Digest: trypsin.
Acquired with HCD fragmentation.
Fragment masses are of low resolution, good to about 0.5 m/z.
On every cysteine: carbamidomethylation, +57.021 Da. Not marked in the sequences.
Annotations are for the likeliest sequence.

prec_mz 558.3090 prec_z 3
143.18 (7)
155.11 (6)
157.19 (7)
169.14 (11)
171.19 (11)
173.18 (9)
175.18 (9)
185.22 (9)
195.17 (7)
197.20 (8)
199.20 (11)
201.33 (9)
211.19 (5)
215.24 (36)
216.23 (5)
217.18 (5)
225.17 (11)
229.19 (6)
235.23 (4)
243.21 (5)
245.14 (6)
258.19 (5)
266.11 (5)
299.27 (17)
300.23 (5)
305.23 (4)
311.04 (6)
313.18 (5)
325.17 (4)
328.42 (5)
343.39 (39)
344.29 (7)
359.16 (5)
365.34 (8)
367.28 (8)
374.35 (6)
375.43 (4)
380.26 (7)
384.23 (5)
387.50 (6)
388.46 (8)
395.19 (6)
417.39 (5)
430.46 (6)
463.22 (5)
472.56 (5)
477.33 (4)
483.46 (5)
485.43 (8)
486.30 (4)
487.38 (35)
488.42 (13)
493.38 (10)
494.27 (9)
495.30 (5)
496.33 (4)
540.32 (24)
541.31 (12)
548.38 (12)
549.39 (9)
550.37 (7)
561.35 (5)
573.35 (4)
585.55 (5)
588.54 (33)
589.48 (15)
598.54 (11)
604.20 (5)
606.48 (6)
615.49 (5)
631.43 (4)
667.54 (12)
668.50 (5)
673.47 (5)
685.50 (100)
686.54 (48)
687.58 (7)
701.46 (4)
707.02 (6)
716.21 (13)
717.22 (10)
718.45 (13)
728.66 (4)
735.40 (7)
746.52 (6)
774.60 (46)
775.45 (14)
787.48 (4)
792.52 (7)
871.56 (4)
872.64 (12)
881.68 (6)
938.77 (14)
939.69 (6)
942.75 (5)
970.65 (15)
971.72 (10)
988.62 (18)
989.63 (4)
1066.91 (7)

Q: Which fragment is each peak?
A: y1+ at 175.18, y4+ at 430.46, y5+ at 487.38, y6+ at 588.54, y7+ at 685.50, y7++ at 343.39, y9+ at 881.68, y10+ at 938.77, y15++ at 716.21, b2+ at 243.21, b7+ at 735.40, b8+ at 792.52, b10+ at 988.62, y1-H2O+ at 157.19, y7-H2O+ at 667.54, b2-H2O+ at 225.17, b7-NH3+ at 718.45, b9-H2O+ at 871.56, a2+ at 215.24, y5+ iso1 at 488.42, y6+ iso1 at 589.48, y7+ iso1 at 686.54, y10+ iso1 at 939.69, b10+ iso1 at 989.63

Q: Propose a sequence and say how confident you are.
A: ELGLGHQGPVPTGGVVR
How sure: 0.99

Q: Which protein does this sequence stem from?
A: Ribosomal protein S2-related protein (DR_2241, Q9RS86), residues 85 to 101.